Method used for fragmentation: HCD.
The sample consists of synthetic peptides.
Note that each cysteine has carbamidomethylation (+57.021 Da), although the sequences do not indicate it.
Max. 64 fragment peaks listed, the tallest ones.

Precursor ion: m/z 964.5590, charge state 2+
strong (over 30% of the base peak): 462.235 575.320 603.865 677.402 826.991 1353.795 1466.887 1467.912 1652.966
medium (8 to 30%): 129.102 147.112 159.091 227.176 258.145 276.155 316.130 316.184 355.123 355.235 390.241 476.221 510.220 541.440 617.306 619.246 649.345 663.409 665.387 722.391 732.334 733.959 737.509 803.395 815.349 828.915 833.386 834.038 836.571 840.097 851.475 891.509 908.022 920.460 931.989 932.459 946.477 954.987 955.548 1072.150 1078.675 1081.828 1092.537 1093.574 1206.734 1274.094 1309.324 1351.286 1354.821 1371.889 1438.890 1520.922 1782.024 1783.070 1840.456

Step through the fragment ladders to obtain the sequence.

Neutral precursor mass: 1927.103 Da, from m/z 964.5590 at charge 2+.

We read the y series from the C-terminus, starting from water plus a proton (19.018):
y1 147.112: +128.094 = K
y2 276.155: +129.043 = E
y3 462.235: +186.080 = W
y4 575.320: +113.085 = L/I
y5 722.391: +147.071 = F
y ion 1092.537: +370.146 = a gap (residues unknown)
How far from the last y ion to MH+? 835.57 = a gap (residues unknown)

b fragments, read from the N-terminus, starting with one proton (1.007):
b2 227.176: +226.169 = perhaps L/I + L/I
b3 355.235: +128.059 = Q
b ion 737.509: +382.274 = a gap (residues unknown)
b ion 836.571: +99.062 = V
b ion 1078.675: +242.104 = possibly N + Q (order not shown)
b ion 1206.734: +128.059 = Q
b ion 1353.795: +147.061 = F
b ion 1466.887: +113.092 = L/I
b ion 1652.966: +186.079 = W
b ion 1782.024: +129.058 = E
Subtracting water and the last b ion from MH+: 128.08 = K

From these steps alone: <gap 226.169>Q<gap 382.274>V<gap 242.104>QFLWEK. I and L are not distinguished.

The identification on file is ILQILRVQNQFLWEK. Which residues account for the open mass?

- IL: calculated 226.168, observed 226.169
- ILR: calculated 382.269, observed 382.274
- QN: calculated 242.102, observed 242.104
The whole peptide comes to 1927.104 Da, against 1927.103 measured.

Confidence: 99%
Interpreted peaks:
ion	m/z
y1-H2O	129.102
y1	147.112
imm(W)	159.091
b2	227.176
y2-H2O	258.145
y2	276.155
internal-WE	316.130
b3	355.235
y3	462.235
y4	575.320
b10^2+	603.865
b11^2+	677.402
y5	722.391
b12^2+	733.959
b6	737.509
b13^2+	826.991
b7	836.571
y13^2+	851.475
b14^2+	891.509
y14^2+	908.022
y7-H2O	946.477
precursor-H2O^2+	955.548
b9	1078.675
y8	1092.537
b10	1206.734
b11	1353.795
a12	1438.890
b12	1466.887
b13	1652.966
b14	1782.024